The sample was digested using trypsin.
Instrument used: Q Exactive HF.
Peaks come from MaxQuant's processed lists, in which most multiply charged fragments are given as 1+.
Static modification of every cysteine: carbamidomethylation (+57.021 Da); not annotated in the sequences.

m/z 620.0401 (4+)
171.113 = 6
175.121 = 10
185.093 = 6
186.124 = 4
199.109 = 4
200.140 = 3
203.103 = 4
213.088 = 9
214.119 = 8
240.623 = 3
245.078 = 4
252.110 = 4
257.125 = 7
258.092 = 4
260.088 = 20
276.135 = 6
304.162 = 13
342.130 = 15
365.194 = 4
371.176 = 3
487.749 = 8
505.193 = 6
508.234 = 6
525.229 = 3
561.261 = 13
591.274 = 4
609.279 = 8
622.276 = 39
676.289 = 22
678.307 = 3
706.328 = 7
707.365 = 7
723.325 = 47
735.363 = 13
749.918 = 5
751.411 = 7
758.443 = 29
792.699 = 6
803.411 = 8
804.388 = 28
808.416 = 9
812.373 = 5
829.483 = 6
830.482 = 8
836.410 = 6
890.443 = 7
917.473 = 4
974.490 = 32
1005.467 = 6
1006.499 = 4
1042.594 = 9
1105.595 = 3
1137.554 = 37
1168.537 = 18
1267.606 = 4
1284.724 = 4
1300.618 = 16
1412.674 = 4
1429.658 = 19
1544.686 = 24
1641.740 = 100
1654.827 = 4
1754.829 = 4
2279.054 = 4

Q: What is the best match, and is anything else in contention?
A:
- TPCLHNLPDEYYGLKDQEER (confidence 0.99)

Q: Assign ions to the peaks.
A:
171.113: a2
175.121: y1
185.093: int PD-28
199.109: b2
213.088: int PD
245.078: int DE
252.110: int HN
258.092: int PC
304.162: y2
342.130: int PDE
365.194: int LHN
371.176: int PCL
487.749: y8^2+
505.193: int PDEY
508.234: int PCLH
561.261: y4
591.274: b5-18
609.279: b5
622.276: int PCLHN
676.289: y5
706.328: y11-18^2+
723.325: b6
735.363: int PCLHNL
792.699: y19^3+
804.388: y6
808.416: a7
812.373: y13-18^2+
836.410: b7
917.473: y7
974.490: y8
1137.554: y9
1300.618: y10
1429.658: y11
1544.686: y12
1641.740: y13
1754.829: y14
2279.054: y18

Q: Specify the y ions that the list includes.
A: y1, y2, y4, y5, y6, y7, y8, y9, y10, y11, y12, y13, y14, y18 and y19.

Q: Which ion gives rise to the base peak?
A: Ion y13 is the peak at m/z 1641.740: the last 13 residues (PDEYYGLKDQEER), charge 1+.